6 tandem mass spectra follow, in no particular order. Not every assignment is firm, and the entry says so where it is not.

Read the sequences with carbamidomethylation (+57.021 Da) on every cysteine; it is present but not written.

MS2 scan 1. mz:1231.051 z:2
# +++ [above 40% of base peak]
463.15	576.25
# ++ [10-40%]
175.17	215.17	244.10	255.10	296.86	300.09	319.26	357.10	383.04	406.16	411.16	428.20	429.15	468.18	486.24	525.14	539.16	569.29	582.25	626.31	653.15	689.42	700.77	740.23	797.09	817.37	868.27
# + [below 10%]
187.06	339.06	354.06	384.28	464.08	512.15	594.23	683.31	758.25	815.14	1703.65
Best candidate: GGGAGGEGGASGAEGGGGAGGSEQLLGSGSR (highly likely)
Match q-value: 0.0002
Annotation:
175.17,y1
215.17,a4
244.10,y2-H2O
300.09,b5
319.26,y3
339.06,b6-H2O
357.10,b6
406.16,y4
463.15,y5
464.08,y5 M+1
468.18,b7-H2O
486.24,b7
525.14,b8-H2O
576.25,y6
582.25,b9-H2O
653.15,b10-H2O
689.42,y7
740.23,b11-H2O
758.25,b11
817.37,y8
868.27,b13-H2O
1703.65,y20

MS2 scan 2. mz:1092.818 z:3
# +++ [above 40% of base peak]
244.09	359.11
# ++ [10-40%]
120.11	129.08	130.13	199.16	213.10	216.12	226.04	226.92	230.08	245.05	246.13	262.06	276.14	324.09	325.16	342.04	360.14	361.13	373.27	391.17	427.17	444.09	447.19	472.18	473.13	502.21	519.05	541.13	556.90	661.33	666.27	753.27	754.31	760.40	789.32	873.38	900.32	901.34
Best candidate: NEDLCLNDSNSRDENFKLPDFSFQEDK (highly likely)
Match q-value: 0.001
Annotation:
120.11,immonium F
129.08,y1-H2O
216.12,a2
226.04,b2-H2O
244.09,b2
262.06,y2
342.04,b3-NH3
359.11,b3
391.17,y3
472.18,b4
502.21,y4-NH3
556.90,y9 2+
666.27,y5
753.27,y6
754.31,y6 M+1
900.32,y7

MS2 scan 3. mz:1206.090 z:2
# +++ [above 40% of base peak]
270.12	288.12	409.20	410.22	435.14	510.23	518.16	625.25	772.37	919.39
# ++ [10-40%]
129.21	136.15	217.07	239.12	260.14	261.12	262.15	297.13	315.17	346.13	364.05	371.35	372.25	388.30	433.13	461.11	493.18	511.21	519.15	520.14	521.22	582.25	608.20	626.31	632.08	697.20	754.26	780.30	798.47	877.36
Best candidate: QGEYGLASICNGGGGASAM[Oxidation]LIQKL (about even)
Annotation:
136.15,immonium Y
260.14,y2
297.13,b3-H2O
315.17,b3
388.30,y3
461.11,b4-NH3
518.16,b5-NH3
519.15,b5-NH3 M+1
919.39,y8 or b9

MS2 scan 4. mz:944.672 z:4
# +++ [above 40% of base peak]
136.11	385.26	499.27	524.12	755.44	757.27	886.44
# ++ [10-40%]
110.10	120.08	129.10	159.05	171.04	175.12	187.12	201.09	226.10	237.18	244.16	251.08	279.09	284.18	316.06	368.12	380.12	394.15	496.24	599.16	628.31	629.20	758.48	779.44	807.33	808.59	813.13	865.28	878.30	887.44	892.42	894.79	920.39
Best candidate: DAEAHPWLSDYDDLTSATYDKGYQFEEENPLR (almost certain)
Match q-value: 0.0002
Annotation:
110.10,immonium H
120.08,immonium F
136.11,immonium Y
159.05,immonium W
175.12,y1
187.12,b2
316.06,b3
368.12,y3-NH3
385.26,y3
499.27,y4
524.12,b5
628.31,y5
629.20,y5 M+1
755.44,y12 2+
757.27,y6
807.33,b7
813.13,y13 2+
865.28,b15 2+
886.44,y7
887.44,y7 M+1
892.42,a8
920.39,b8

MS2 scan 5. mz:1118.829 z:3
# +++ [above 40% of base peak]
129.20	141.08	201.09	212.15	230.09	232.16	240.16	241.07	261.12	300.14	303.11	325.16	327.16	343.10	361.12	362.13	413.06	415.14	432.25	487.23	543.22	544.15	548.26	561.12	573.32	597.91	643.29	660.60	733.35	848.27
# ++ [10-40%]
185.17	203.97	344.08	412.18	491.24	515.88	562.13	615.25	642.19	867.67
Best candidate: QTMAEVFEKEQSICAAEEQPAEDGQGETNK (highly likely)
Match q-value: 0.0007
Annotation:
230.09,b2
261.12,y2
361.12,b3
362.13,y3
432.25,b4
491.24,y4
543.22,b5-H2O
548.26,y5
561.12,b5
562.13,b5 M+1
733.35,y7
848.27,y8

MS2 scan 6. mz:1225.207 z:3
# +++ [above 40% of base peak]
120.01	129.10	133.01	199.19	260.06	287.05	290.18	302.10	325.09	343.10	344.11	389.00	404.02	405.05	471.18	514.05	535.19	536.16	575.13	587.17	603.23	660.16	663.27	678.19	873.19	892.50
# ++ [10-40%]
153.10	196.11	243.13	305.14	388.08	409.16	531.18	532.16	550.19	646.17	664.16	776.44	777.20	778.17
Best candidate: GSCEDEPMDSTMDDAVAGDFALINKLDIQCDLK (about even)
Annotation:
120.01,immonium F
129.10,y1-H2O
260.06,y2
305.14,b3
535.19,y4
536.16,y4 M+1
663.27,y5
678.19,b6
776.44,y6

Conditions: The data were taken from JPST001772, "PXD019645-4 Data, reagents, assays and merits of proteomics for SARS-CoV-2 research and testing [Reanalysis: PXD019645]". The peptides result from digestion with trypsin. Analysis was carried out on Orbitrap Fusion Lumos. Low-resolution MS/MS; allow 0.5 m/z on fragment masses.